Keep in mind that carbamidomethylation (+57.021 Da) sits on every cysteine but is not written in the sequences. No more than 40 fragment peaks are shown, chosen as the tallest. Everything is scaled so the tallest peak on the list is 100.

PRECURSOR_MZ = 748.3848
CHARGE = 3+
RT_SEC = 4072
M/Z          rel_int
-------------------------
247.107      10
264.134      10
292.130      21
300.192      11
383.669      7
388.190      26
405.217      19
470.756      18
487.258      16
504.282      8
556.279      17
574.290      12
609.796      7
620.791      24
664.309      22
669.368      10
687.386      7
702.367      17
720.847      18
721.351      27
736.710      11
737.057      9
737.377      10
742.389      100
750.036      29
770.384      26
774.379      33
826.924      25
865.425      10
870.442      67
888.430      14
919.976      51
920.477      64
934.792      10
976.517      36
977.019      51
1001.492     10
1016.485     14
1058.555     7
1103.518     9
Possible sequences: {"QYIVSLVISHSQNPELMER": "near certain"}
Modified residues: none; Elemental formula: C98H159N27O31S; Precursor error: -4.0 ppm; Explained intensity: 80%; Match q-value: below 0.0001; Observed mass: 2242.133 Da
Peak identities: 264.134: a2, 292.130: b2, 300.192: int. IVS, 388.190: b3-NH3, 405.217: b3, 487.258: b4-NH3, 504.282: b4, 574.290: b5-NH3, 620.791: y10++, 664.309: y11++, 669.368: b12-H2O++, 720.847: y12++, 721.351: y12++ isotope, 742.389: parent-H2O+++, 770.384: y13++, 774.379: y6, 826.924: y14++, 870.442: y15++, 888.430: y7, 919.976: y16++, 920.477: y16++ isotope, 976.517: y17++, 977.019: y17++ isotope, 1016.485: y8, 1103.518: y9

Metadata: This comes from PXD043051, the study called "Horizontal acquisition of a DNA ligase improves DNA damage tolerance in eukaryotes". Organism of origin: Adineta vaga. Protein digestion was performed with trypsin. The mass spectrometer was timsTOF Pro.